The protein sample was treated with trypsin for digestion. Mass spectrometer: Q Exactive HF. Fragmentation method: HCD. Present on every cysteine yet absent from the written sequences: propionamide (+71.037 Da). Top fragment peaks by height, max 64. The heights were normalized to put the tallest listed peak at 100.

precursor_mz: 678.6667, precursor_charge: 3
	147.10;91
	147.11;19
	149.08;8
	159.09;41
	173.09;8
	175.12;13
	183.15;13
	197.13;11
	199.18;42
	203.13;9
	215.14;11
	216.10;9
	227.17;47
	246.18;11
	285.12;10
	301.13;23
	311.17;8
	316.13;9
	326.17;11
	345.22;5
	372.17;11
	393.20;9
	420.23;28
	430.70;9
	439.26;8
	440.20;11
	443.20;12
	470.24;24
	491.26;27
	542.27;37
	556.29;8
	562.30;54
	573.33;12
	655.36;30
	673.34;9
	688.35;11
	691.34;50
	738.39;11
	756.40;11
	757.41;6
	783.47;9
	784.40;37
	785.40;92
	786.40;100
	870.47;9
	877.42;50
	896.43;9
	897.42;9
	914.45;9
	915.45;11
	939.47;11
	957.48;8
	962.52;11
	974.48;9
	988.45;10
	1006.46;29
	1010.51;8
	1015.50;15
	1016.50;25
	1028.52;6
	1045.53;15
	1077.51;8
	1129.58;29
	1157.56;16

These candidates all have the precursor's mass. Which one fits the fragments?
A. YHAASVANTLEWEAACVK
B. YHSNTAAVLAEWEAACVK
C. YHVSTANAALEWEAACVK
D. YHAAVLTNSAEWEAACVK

Option: D; peptide: YHAAVLTNSAEWEAACVK. The b and y ion matches total 14 for A, 13 for B, 13 for C and 18 for D.

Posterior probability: 99%
Identified fragments:
147.11,y_1
159.09,imm. W
197.13,int(LT-H2O)
215.14,int(LT)
216.10,int(TN)
246.18,y_2
301.13,b_2
316.13,int(EW)
372.17,b_3
420.23,y_3
430.70,y_7-NH3++
443.20,b_4
470.24,b_9-H2O++
491.26,y_4
542.27,b_5
562.30,y_5
655.36,b_6
673.34,y_6-H2O
691.34,y_6
738.39,b_7-H2O
756.40,b_7
877.42,y_7
939.47,b_9-H2O
957.48,b_9
988.45,y_8-H2O
1006.46,y_8
1010.51,b_10-H2O
1028.52,b_10
1077.51,y_9
1157.56,b_11